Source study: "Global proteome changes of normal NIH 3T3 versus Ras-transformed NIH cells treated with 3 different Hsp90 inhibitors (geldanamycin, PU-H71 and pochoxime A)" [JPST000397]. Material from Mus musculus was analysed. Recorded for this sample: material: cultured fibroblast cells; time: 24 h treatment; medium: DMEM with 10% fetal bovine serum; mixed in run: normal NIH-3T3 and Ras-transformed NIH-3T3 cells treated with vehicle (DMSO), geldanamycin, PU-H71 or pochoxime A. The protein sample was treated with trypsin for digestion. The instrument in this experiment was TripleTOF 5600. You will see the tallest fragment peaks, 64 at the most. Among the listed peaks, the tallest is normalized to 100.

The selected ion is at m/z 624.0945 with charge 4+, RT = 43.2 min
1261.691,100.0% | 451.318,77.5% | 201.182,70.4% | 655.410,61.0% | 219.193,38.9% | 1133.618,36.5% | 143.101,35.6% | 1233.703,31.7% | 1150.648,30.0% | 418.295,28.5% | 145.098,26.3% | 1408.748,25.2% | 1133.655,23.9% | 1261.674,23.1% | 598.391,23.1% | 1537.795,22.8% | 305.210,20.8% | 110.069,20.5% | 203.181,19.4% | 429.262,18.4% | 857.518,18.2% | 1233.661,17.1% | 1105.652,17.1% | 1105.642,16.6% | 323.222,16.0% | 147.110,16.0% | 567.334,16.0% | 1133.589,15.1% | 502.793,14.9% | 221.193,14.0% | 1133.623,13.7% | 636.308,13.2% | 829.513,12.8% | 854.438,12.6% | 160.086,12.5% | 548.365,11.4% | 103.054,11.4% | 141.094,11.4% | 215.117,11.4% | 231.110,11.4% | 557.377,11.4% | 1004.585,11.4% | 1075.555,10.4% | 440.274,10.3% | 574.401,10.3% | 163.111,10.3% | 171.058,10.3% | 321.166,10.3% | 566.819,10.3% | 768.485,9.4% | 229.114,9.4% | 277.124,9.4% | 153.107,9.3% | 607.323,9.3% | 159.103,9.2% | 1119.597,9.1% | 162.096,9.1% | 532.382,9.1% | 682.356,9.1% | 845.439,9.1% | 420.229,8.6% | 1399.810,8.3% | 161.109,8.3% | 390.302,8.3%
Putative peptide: (itraq8)-IRPGEFEQFESTIGFK(itraq8) 99%
Elemental formula: C101[13C]14H177N27[15N]2O32
Calculated monoisotopic mass: 2492.3525 Da
Precursor mass error: -1.4 ppm
Intensity explained: 39%
Cleavages seen: 12 of 15
Measured neutral mass: 2492.349 Da
Order not shown by the fragments: P3-E5, S11-T12
Annotated peaks: 451.318 [y1]; 598.391 [y2]; 655.410 [y3]; 768.485 [y4]; 418.295 [b1]; 574.401 [b2]; 857.518 [b5]; 429.262 [b5²⁺]; 1004.585 [b6]; 502.793 [b6²⁺]; 1133.623 [b7]; 1261.691 [b8]; 1408.748 [b9]; 1537.795 [b10]; 557.377 [b2-NH3]; 854.438 [b12-H2O²⁺]; 390.302 [a1]; 305.210 [tag ion]